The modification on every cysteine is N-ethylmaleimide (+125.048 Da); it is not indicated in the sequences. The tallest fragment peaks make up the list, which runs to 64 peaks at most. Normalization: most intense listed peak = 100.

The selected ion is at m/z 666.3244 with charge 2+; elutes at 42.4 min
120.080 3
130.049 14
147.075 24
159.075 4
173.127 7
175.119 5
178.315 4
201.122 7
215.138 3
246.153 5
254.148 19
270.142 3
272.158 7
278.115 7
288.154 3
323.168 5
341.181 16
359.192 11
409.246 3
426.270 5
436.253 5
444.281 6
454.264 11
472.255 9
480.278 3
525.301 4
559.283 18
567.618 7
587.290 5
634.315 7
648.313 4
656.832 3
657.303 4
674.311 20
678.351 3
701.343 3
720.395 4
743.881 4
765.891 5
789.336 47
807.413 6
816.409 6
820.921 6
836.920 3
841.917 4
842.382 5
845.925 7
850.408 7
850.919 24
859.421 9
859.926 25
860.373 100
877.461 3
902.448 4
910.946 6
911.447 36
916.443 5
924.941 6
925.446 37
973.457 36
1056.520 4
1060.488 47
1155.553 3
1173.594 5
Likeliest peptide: ASLSLADDSPEAR (0.99)
Elemental formula: C54H90N16O23
Precursor mass error: -1.7 ppm
Share of listed intensity explained: 54%
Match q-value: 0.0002
Interpreted peaks: 159.075 (b_2) | 173.127 (int. SL-CO) | 175.119 (y_1) | 201.122 (int. SL) | 246.153 (y_2) | 254.148 (b_3-H2O) | 270.142 (int. SLS-H2O) | 272.158 (b_3) | 288.154 (int. SLS) | 341.181 (b_4-H2O) | 359.192 (b_4) | 454.264 (b_5-H2O) | 472.255 (y_4) | 525.301 (b_6-H2O) | 559.283 (y_5) | 587.290 (y_11^2) | 674.311 (y_6) | 789.336 (y_7) | 842.382 (b_9-H2O) | 860.373 (y_8) | 973.457 (y_9) | 1060.488 (y_10) | 1155.553 (y_11-H2O)

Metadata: Species listed for the study: Yarrowia lipolytica and Rhodotorula toruloides. enzyme=trypsin. MS2 fragmentation method: HCD.